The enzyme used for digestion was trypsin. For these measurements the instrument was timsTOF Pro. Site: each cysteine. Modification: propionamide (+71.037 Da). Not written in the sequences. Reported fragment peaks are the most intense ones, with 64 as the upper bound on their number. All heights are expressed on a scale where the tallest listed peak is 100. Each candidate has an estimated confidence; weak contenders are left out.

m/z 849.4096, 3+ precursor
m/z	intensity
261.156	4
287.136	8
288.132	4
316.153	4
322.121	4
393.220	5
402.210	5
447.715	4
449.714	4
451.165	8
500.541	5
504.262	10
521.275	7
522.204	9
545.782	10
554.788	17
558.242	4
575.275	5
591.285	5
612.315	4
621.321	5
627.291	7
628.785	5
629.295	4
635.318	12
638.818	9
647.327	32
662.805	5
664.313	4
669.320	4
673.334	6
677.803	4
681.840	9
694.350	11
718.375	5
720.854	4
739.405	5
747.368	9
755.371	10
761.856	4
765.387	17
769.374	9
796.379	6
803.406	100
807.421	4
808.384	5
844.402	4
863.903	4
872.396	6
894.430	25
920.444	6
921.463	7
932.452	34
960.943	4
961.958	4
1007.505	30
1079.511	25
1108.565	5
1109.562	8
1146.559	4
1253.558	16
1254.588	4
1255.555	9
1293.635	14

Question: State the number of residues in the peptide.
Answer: Number of residues: 22.

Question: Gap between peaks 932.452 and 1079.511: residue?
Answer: Between the peaks lies a gap of 147.059, matching phenylalanine (F), for which the residue mass is 147.068.

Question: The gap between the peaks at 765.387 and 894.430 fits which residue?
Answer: The separation is 129.043, consistent with glutamate (E) at residue mass 129.043.

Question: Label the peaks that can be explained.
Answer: [(287.136, "int(TNA)"), (322.121, "int(CF)"), (393.220, "y3"), (402.210, "y7^2+"), (447.715, "b8^2+"), (451.165, "int(CFE)"), (504.262, "b9^2+"), (521.275, "y4"), (522.204, "int(ACFE)"), (545.782, "b10-18^2+"), (554.788, "b10^2+"), (627.291, "y10^2+"), (635.318, "y5"), (638.818, "b12-17^2+"), (647.327, "b12^2+"), (662.805, "y11^2+"), (694.350, "b6"), (739.405, "y7-64"), (747.368, "b7-18"), (765.387, "b7"), (803.406, "y7"), (863.903, "b15-17^2+"), (872.396, "b15^2+"), (894.430, "b8"), (932.452, "y8"), (1007.505, "b9"), (1079.511, "y9"), (1108.565, "b10"), (1253.558, "y10"), (1293.635, "b12")]

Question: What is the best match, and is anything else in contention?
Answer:
  HEQLSVAEITNACFEPANQM(ox)VK, probability 99%

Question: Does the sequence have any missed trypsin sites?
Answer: Zero missed sites.